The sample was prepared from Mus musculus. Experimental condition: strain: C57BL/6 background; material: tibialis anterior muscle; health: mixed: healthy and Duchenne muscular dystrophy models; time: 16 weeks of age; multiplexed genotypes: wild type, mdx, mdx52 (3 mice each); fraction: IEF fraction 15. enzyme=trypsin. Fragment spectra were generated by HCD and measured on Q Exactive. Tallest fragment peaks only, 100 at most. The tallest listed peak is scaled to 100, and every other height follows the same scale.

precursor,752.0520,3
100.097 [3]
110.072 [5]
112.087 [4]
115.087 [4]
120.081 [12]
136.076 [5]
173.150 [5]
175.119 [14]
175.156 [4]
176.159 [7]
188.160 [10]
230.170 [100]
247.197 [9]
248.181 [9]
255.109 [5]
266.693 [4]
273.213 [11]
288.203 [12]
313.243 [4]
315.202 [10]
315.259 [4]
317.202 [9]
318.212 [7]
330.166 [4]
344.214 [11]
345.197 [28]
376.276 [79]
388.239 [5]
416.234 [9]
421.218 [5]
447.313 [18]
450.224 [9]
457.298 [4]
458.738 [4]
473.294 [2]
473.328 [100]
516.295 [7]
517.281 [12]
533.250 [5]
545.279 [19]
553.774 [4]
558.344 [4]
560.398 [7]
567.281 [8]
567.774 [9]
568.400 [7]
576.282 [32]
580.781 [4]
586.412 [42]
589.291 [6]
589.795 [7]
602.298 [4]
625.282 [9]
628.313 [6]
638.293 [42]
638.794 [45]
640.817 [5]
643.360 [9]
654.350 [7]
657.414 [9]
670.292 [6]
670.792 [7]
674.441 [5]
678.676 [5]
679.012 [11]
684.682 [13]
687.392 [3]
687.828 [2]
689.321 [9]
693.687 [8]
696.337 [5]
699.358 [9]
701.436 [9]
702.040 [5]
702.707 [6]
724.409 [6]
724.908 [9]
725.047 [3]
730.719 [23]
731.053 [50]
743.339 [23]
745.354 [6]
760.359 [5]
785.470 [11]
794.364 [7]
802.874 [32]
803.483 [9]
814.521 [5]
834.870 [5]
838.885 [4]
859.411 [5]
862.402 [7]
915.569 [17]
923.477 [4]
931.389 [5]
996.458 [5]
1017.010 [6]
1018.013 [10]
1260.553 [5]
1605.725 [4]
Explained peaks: y1+ +K(+229.16) 376.276; y2+ +P 473.328; y3+ +L 586.412; y4+ +D 701.436; y5+ +L 814.521; y6+ +T 915.569; y10++ 724.409; b1+ +(+229.16)-D 345.197; b2+ +A 416.234; b3+ +E 545.279; b9++ 670.292; b12++ +TLD 834.870; y3-H2O+ 568.400; b4-CH4SO+ 628.313; b5-CH4SO+ 743.339; a1+ 317.202; a2+ 388.239; a3+ 517.281; parent-CH4SO+++ 730.719; internal DTL 330.166; internal DRNF 533.250; imm. R-NH3 112.087; imm. F 120.081; cleaved tag 230.170; b9++ iso1 670.792; y10++ iso1 724.908; parent-CH4SO+++ iso1 731.053
Sequence: (+229.16)-DAEM(+15.99)DRNFDTLDLPK(+229.16)
ID confidence: confident, 99%
Chemical formula: C91[13C]8H158N22[15N]2O33S; Monoisotopic mass: 2253.1353 Da; Error: -0.5 ppm; Explained intensity: 49%; From protein: Splicing regulator ARVCF (Arvcf, P98203); Residues: 634-648; Organism: Mus musculus; Neutral mass: 2253.134 Da